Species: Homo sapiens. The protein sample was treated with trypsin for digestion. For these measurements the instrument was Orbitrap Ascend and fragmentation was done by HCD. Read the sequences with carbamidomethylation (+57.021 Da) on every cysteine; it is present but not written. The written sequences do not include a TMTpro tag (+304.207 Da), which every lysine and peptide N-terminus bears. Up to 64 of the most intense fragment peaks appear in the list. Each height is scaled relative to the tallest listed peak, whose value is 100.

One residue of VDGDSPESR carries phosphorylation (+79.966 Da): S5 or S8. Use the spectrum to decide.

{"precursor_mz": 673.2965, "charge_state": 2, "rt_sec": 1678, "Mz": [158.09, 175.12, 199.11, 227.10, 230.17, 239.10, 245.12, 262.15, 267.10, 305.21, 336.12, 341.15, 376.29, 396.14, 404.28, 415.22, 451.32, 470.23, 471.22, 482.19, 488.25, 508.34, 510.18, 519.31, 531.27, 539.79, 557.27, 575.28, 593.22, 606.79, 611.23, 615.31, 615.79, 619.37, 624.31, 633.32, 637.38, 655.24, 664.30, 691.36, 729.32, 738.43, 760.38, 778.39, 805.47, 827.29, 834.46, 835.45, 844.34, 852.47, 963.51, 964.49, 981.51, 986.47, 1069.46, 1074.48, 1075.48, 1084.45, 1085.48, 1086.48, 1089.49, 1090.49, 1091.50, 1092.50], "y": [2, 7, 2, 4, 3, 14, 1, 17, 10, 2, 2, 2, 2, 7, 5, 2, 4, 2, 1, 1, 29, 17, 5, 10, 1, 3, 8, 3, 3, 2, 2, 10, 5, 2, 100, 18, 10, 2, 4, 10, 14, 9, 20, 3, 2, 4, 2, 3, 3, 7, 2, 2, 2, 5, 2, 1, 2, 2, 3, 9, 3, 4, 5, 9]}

The modification is assigned to S5: VDGDS(ph)PESR. y2 at 262.15, y4 at 488.25 and b7 at 1084.45 can be matched with the modification on S5, but not with it on S8.

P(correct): 90%
Fragment annotation:
624.31	p-H3PO4(2+)
488.25	y4
760.38	b5-H3PO4
262.15	y2
729.32	y7-H3PO4
519.31	b2
691.36	b4
557.27	y5-H3PO4
175.12	y1
986.47	b7-H3PO4
404.28	b1
827.29	y7
227.10	internal-PE
664.30	p-H2O(2+)
844.34	y8-H3PO4
199.11	internal-PE-CO
655.24	y5
470.23	y4-H2O
305.21	intact tag
376.29	a1
1084.45	b7
158.09	y1-NH3
245.12	y2-NH3
471.22	y4-NH3